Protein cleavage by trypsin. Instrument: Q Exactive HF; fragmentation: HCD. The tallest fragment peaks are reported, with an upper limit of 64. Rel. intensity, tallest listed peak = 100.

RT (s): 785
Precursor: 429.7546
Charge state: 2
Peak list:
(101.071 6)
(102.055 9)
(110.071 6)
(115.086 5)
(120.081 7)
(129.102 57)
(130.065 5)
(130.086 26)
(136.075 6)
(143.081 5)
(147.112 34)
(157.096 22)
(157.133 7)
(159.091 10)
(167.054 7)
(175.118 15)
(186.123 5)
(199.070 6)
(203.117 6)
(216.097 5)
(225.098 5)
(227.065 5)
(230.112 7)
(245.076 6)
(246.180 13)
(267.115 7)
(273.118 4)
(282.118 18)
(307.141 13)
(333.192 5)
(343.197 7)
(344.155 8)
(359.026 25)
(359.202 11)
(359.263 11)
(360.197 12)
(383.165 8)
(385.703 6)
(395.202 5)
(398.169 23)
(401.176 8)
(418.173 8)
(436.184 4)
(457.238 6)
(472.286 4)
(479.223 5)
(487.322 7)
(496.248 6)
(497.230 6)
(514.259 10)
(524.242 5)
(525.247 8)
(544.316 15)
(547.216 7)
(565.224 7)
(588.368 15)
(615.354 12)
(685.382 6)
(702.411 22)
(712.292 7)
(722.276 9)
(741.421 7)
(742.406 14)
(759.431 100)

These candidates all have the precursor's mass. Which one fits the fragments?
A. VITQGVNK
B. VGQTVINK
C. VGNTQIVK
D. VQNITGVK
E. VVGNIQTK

Option C, VGNTQIVK. Matched b and y ion counts: 2 for A, 4 for B, 8 for C, 3 for D and 2 for E.

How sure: secure
What each peak is: y(1) (147.112), y(2) (246.180), y(3) (359.263), y(4) (487.322), y(5) (588.368), y(6) (702.411), y(7) (759.431), b(2) (157.096), y(1)-NH3 (130.086), y(6)-NH3 (685.382), y(6)-NH3²⁺ (343.197), y(7)-H2O (741.421), y(7)-NH3 (742.406), a(2) (129.102), int(NT) (216.097), int(TQ) (230.112), int(GNT) (273.118), int(NTQ) (344.155), int(GNTQ) (401.176), int(NTQI) (457.238), imm Q (101.071)